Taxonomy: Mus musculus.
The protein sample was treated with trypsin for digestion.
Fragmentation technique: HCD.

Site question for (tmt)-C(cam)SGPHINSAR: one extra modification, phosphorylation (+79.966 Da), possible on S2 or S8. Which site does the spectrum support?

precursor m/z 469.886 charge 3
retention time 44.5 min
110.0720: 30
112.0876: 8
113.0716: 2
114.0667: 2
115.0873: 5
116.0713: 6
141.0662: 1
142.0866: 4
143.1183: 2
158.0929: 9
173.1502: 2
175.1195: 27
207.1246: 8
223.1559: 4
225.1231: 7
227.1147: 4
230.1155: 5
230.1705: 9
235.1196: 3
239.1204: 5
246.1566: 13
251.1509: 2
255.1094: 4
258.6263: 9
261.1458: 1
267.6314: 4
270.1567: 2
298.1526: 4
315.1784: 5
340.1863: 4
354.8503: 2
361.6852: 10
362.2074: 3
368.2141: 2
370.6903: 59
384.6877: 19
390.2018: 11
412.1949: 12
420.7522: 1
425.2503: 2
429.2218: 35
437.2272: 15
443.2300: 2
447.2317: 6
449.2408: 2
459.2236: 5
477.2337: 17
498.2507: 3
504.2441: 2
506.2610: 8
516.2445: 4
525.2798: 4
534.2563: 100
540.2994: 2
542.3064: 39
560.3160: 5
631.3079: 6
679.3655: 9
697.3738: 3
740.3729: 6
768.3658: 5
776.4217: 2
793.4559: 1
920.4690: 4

b5²⁺ at 384.6877, b2 at 477.2337 and b3 at 534.2563 can be matched with the modification on S8, but not with it on S2. It is on S8, making the peptide (tmt)-C(cam)SGPHINS(ph)AR.

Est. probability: 99%
Fragment annotation:
imm H: 110.0720
imm R-NH3: 112.0876
y1-NH3: 158.0929
y1: 175.1195
int(PH-CO): 207.1246
int(HI-CO): 223.1559
intact tag: 230.1705
int(PH): 235.1196
y2: 246.1566
int(HI): 251.1509
y3-H3PO4: 315.1784
y6-H3PO4²⁺: 340.1863
a1: 362.2074
b5²⁺: 384.6877
b1: 390.2018
y4-H3PO4: 429.2218
p-H3PO4³⁺: 437.2272
a2: 449.2408
b2-H2O: 459.2236
b2: 477.2337
b7²⁺: 498.2507
a3: 506.2610
b3-H2O: 516.2445
b3: 534.2563
y5-H3PO4: 542.3064
b4: 631.3079
y6-H3PO4: 679.3655
a5: 740.3729
b5: 768.3658
y7-H3PO4: 776.4217
y9-H3PO4: 920.4690